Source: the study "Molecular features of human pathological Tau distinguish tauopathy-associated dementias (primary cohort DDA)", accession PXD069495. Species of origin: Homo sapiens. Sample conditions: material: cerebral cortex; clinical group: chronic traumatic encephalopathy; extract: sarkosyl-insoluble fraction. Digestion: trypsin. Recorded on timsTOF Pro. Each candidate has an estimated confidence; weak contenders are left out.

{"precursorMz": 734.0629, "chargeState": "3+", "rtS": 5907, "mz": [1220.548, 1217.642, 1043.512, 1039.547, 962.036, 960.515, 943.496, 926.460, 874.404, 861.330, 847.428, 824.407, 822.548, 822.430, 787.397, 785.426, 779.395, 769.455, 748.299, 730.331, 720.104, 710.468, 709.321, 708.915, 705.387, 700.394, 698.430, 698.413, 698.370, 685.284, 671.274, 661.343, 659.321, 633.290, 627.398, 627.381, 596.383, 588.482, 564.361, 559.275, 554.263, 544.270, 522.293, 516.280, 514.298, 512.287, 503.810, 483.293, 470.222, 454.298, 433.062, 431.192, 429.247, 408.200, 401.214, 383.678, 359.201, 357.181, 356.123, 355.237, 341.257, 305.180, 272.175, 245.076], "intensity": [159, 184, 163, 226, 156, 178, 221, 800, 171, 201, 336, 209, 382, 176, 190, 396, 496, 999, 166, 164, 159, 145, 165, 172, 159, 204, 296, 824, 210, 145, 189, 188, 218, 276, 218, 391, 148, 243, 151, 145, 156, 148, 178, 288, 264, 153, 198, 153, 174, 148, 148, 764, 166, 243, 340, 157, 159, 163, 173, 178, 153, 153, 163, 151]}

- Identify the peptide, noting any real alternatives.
  1. VGVVQLLLSSNM[Oxidation]C[Propionamide]AALLEPR [very strong]

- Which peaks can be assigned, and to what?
  272.175 = y2, 355.237 = b4, 401.214 = y3, 454.298 = int. VQLL, 483.293 = b5, 514.298 = y4, 596.383 = b6, 627.381 = y5, 698.413 = y6, 769.455 = y7, 822.548 = b8, 926.460 = y8-NH3, 943.496 = y8

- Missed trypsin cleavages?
  Zero.

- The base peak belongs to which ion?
  mz=769.455; ion=y7; description=the last 7 residues (AALLEPR), charge 1+

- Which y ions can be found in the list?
  y2, y3, y4, y5, y6, y7 and y8.